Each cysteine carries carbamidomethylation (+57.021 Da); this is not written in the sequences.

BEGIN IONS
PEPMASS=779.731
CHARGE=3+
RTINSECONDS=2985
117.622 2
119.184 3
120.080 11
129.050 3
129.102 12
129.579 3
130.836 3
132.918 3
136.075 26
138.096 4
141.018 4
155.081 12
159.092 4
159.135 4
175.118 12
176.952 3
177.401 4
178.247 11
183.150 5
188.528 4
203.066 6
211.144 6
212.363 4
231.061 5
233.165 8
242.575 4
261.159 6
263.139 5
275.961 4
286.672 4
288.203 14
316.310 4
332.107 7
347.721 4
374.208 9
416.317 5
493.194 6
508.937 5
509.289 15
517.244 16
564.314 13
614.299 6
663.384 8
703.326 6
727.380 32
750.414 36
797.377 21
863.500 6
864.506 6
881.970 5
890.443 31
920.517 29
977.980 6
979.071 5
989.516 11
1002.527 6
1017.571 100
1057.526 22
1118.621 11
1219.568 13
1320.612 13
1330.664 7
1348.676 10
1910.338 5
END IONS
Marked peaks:
175.118,y(1) +R
288.203,y(2) +L
564.314,y(4) +FE
663.384,y(5) +V
750.414,y(6) +S
863.500,y(7) +L
920.517,y(8) +G
1017.571,y(9) +P
509.289,y(9)++
1118.621,y(10) +T
1348.676,y(12) +DD
517.244,b(5)
614.299,b(6) +P
727.380,b(7) +I
890.443,b(8) +Y
989.516,b(9) +V
1219.568,b(11) +DD
1320.612,b(12) +T
1330.664,y(12)-H2O
155.081,PG internal
183.150,PI-CO internal
203.066,DD-CO internal
211.144,PI internal
231.061,DD internal
263.139,YV internal
332.107,DDT internal
374.208,PIY internal
493.194,YVDD internal
703.326,PIYVDD internal
120.080,imm F
136.075,imm Y
864.506,y(7) 13C
Likeliest peptide: KMEGAPIYVDDTPGLSVFELR
Confidence: very high
Theoretical neutral mass: 2336.1722 Da | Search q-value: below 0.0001 | Observed mass: 2336.171 Da | Residues whose order the peaks leave open: K1-A5, F18-E19

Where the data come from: This sample is of Prevotella intermedia ATCC 25611 = DSM 20706 origin. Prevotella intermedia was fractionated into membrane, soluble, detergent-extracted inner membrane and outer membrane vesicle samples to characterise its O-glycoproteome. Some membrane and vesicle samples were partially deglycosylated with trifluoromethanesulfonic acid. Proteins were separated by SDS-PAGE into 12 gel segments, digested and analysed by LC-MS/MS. Digestion: trypsin. Instrument used: Orbitrap Fusion Lumos.